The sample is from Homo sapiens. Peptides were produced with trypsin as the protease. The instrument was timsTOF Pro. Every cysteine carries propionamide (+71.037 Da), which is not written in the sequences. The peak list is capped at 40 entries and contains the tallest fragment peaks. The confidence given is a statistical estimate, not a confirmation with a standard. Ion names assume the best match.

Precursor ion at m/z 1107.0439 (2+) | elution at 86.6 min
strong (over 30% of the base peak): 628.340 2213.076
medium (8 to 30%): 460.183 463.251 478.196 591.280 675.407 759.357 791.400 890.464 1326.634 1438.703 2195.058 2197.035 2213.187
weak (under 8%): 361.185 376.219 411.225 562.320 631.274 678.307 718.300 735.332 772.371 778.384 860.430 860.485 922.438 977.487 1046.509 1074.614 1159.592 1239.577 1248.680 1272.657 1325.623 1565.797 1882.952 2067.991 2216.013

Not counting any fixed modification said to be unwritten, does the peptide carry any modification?
Negative.

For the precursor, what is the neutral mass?
Neutral mass: 2212.073 Da; formula: (m/z − 1.00728) × 2.

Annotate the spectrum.
376.22 = y3 +QTK, 463.25 = y4 +S, 562.32 = y5 +V, 675.41 = y6 +I, 860.49 = y8 +GQ, 1074.61 = y10 +TL, 1248.68 = y11 +C, 1565.80 = y14 +STE, 1882.95 = y17 +FLG, 478.20 = b4, 591.28 = b5 +L, 735.33 = b7 +GS, 460.18 = b4-H2O, 631.27 = b6-NH3, 718.30 = b7-NH3, 2213.08 = precursor

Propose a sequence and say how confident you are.
NDTFLGSTECTLGQIVSQTK (99%)